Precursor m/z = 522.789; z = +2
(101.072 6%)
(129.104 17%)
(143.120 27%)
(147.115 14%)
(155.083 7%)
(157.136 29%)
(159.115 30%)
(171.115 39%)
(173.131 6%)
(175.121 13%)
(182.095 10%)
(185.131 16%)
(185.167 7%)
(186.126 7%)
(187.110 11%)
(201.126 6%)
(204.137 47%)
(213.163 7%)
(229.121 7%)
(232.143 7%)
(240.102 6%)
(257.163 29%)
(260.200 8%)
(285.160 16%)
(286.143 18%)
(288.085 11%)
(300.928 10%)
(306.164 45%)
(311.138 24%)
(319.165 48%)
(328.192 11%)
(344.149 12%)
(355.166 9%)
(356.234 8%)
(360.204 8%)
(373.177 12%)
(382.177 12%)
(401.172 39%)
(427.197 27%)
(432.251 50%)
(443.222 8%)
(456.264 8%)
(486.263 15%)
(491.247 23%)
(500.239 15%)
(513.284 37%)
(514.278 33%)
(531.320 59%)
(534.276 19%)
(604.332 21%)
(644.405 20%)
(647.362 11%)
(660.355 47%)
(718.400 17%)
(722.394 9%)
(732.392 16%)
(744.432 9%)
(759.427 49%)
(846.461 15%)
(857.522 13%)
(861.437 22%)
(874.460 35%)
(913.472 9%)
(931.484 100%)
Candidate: LGDDIVIDGK
Reliability: 0.99
Modifications: none | Precursor neutral mass: 1043.563 Da
Ion assignments: 931.484 = y9; 531.320 = y5; 432.251 = y4; 759.427 = y7; 319.165 = y3; 204.137 = y2; 401.172 = b4; 171.115 = b2; 874.460 = y8; 514.278 = parent-NH3^2+; 143.120 = a2; 644.405 = y6; 286.143 = b3; 129.104 = y1-H2O; 147.115 = y1; 373.177 = a4; 344.149 = internal DDI; 328.192 = internal DIV; 187.110 = y2-NH3; 288.085 = internal GDD; 913.472 = y9-H2O; 443.222 = internal DDIV; 229.121 = internal DI; 186.126 = y2-H2O; 213.163 = internal IV; 185.167 = internal IV-CO; 201.126 = internal DI-CO
Further peaks fit a co-eluting peptide: QAQAILDMR (2+, m/z 523.28): 175.121 = y1; 306.164 = y2; 534.276 = y4; 647.362 = y5; 718.400 = y6; 846.461 = y7

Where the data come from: Conditions of this sample: material: bacterial cells; medium: meat simulation medium; time: exponential growth phase. Peptides were produced with trypsin as the protease. Instrument: Q Exactive HF-X; fragmentation: HCD.